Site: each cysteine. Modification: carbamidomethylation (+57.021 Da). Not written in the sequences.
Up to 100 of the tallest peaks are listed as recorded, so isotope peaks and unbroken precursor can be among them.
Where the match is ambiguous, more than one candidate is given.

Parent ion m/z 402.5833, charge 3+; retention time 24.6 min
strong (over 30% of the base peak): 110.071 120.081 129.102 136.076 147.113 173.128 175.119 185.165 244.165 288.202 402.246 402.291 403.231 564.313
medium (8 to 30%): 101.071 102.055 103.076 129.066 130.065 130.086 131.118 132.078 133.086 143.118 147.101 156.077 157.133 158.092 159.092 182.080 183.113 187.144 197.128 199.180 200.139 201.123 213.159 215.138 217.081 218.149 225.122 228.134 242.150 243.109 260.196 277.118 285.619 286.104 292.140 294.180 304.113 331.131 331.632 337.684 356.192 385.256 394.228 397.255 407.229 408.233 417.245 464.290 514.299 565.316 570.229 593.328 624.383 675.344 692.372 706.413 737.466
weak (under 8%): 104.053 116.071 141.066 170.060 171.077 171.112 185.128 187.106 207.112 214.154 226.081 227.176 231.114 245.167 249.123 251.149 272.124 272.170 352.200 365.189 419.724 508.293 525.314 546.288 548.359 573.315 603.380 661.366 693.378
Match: LNQILVQHIK [fairly high]
Mods: none | Formula: C55H96N16O14 | Mass error: -0.9 ppm | Cleavages seen: 8 of 9 | Observed mass: 1204.728 Da | Stretches of unproven order: L1-N2
Annotated peaks:
y1 147.11
y2 260.20
y3 397.26
y4 525.31
y5 624.38
y6 737.47
b2 228.13
b3 356.19
y1-H2O 129.10
y1-NH3 130.09
a2 200.14
Q immonium 101.07
H immonium 110.07

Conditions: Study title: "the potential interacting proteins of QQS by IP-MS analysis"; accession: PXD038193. The sample analysed here came from Arabidopsis thaliana. Protease for the digest: trypsin. Spectra were recorded on LTQ using HCD fragmentation.